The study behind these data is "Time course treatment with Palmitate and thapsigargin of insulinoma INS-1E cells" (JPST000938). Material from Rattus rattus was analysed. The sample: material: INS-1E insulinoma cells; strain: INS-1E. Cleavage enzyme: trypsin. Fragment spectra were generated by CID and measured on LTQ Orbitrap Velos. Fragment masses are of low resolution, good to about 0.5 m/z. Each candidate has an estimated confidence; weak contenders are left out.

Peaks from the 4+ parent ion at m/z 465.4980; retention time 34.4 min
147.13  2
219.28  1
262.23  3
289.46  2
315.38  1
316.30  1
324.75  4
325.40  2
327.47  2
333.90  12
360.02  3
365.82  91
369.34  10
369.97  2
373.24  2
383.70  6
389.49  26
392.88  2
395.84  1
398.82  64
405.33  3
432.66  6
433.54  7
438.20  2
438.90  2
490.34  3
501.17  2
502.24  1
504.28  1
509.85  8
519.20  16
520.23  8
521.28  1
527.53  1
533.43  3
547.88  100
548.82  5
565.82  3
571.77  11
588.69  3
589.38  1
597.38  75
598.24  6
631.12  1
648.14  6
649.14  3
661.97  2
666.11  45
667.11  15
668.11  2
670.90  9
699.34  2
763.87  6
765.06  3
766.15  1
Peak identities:
| m/z | ion |
|---|---|
| 147.13 | y1 |
| 369.34 | b1^2+ |
| 490.34 | b3^2+ |
| 519.20 | y5 |
| 547.88 | b4^2+ |
| 597.38 | b5^2+ |
| 666.11 | y6 |
| 667.11 | y6 M+1 |
| 670.90 | b6^2+ |
| 699.34 | b7^2+ |
| 763.87 | b8^2+ |
Leading candidate: (+304.21)-K(+304.21)QNDVFGEADQ
How sure: 0.99
Modified residues: an iTRAQ 8-plex tag on the N-terminus and an iTRAQ 8-plex tag on K1; Precursor mass error: -2.9 ppm; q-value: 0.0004; Protein: Rab GDP dissociation inhibitor alpha (Gdi1, P50398)